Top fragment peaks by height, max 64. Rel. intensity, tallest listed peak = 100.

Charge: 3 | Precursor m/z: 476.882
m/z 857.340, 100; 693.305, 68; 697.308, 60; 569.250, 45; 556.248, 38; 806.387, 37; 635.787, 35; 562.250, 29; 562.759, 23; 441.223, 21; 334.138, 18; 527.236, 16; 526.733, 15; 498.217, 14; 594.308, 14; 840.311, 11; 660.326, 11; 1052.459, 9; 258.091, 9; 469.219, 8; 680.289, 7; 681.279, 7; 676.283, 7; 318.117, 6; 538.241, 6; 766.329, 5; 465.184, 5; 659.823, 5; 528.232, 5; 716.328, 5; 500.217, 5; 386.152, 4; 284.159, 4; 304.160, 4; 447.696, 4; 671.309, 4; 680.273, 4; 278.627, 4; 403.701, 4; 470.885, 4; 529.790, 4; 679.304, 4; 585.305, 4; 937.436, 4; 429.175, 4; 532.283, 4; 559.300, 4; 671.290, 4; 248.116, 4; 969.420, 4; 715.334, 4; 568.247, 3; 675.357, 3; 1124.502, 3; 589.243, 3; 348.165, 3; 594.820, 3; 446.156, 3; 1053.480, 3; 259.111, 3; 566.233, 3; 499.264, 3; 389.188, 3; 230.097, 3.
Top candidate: SAFADMLHDHER - 99%
Modifications: none; Monoisotopic mass: 1427.6252 Da; Backbone bonds with an ion: 10 of 11; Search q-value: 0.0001; Measured neutral mass: 1427.624 Da
Labelled peaks:
y4^2	278.627
y2	304.160
FAD internal	334.138
y6^2	403.701
y3	441.223
y7^2	469.219
precursor-H2O^3	470.885
y8^2	526.733
y8^2 M+1	527.236
y4-H2O	538.241
y4	556.248
y9^2	562.250
y10^2	635.787
y11^2	671.309
y5-NH3	676.283
y5	693.305
y6	806.387
y7	937.436
y8	1052.459

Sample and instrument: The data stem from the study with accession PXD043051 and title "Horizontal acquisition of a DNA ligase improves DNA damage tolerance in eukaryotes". Taxonomy: Adineta vaga. Sample details: material: whole animal soluble protein extract. Protease for the digest: trypsin. The measurements were made on timsTOF Pro.